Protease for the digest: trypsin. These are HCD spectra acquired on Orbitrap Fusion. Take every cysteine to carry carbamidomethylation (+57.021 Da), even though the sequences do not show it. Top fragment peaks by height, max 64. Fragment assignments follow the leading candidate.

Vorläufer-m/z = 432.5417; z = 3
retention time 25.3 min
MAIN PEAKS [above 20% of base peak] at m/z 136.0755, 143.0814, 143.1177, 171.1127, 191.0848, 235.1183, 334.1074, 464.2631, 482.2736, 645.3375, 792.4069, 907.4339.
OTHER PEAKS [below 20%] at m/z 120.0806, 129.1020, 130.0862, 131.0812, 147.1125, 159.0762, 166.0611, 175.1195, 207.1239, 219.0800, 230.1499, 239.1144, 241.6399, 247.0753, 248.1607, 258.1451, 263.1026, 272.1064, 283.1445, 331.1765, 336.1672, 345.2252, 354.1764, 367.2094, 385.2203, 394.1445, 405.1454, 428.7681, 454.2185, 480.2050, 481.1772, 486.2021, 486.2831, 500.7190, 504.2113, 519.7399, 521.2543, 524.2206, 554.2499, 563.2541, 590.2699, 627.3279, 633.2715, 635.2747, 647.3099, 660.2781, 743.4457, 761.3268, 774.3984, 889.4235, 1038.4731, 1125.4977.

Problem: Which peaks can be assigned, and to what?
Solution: y1 +K 147.11; y2 +T 248.16; y3 +H 385.22; y4 +P 482.27; y4^2+ 241.64; y5 +Y 645.34; y6 +F 792.41; y7 +D 907.43; y7^2+ 454.22; y8 +M 1038.47; y8^2+ 519.74; y9 +S 1125.50; y9^2+ 563.25; b2 +VA 171.11; b3 +S 258.15; b5 +MD 504.21; y1-H2O 129.10; y1-NH3 130.09; y3-H2O 367.21; y4-H2O 464.26; y5-H2O 627.33; y6-H2O 774.40; y7-H2O 889.42; y9-H2O^2+ 554.25; b5-H2O 486.20; b6-H2O 633.27; a2 143.12; a3 230.15; int(AS-CO) 131.08; int(AS) 159.08; int(SM-CO) 191.08; int(PH-CO) 207.12; int(SM) 219.08; int(PH) 235.12; int(HT) 239.11; int(MD) 247.08; int(DF) 263.10; int(SMD) 334.11; int(PHT) 336.17; int(MDF) 394.14; int(ASMD) 405.15; int(SMDF) 481.18; F immonium 120.08; Y immonium 136.08

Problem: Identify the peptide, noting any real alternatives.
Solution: VASMDFYPHTK
Confidence in the match: 0.99
Alternatives: none

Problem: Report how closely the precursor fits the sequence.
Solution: Using the theoretical m/z of 432.5411, one obtains an error of +1.3 ppm.

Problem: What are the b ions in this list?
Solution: b2, b3 and b5.

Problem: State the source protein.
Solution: Lipoprotein (FEAC_10140, A0A0D8FVK3), residues 89 to 99.